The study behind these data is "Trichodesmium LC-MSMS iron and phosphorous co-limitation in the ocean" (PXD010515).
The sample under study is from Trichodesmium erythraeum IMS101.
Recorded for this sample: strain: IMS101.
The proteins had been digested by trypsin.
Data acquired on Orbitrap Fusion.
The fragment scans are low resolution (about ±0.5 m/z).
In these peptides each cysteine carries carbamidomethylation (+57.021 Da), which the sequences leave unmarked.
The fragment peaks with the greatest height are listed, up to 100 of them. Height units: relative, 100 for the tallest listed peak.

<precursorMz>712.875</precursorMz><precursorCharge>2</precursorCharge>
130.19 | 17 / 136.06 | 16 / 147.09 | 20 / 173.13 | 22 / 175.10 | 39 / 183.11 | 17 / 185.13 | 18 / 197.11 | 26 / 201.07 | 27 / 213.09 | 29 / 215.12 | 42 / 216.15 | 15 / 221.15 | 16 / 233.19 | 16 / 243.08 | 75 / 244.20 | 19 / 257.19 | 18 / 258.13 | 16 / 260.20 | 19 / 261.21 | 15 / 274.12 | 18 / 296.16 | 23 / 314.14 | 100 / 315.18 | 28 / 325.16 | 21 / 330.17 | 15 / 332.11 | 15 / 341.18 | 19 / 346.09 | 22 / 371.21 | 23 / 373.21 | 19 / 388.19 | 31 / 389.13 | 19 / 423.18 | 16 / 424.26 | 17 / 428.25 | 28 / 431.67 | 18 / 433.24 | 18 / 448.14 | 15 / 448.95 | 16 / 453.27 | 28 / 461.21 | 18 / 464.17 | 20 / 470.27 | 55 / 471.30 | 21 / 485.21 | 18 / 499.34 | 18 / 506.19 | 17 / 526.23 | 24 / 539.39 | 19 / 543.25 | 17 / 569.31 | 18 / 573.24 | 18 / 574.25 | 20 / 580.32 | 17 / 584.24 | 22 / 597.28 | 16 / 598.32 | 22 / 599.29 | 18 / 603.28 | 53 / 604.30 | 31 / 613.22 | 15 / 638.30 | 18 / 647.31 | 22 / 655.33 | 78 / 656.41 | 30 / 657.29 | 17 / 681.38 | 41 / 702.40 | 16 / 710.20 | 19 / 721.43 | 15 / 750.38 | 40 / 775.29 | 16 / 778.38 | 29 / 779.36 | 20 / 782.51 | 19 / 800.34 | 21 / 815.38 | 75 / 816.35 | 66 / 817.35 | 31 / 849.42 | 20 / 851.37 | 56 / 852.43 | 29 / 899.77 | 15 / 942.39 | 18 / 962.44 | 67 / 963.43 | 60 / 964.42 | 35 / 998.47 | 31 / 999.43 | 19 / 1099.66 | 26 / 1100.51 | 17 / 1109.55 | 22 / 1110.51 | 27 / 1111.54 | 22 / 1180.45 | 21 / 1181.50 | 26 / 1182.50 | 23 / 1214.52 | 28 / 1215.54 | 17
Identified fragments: 147.09 = y1, 260.20 = y2, 388.19 = y3, 603.28 = y5, 750.38 = y6, 851.37 = y7, 998.47 = y8, 1099.66 = y9, 1214.52 = y10, 574.25 = b5, 243.08 = y2-17, 371.21 = y3-17, 183.11 = a2, 852.43 = y7 iso1, 999.43 = y8 iso1, 1100.51 = y9 iso1, 1215.54 = y10 iso1
Ranked matches:
1. IPDTFTFSQQLK (secure, 99%)
PTMs: none
Calculated mass: 1423.7347 Da
Bonds covered: 9 of 11
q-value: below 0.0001
Protein match: Rqc2 homolog RqcH (rqcH, Q110R4)
Precursor neutral mass: 1423.735 Da
Residues whose order the peaks leave open: I1-P2, S8-Q9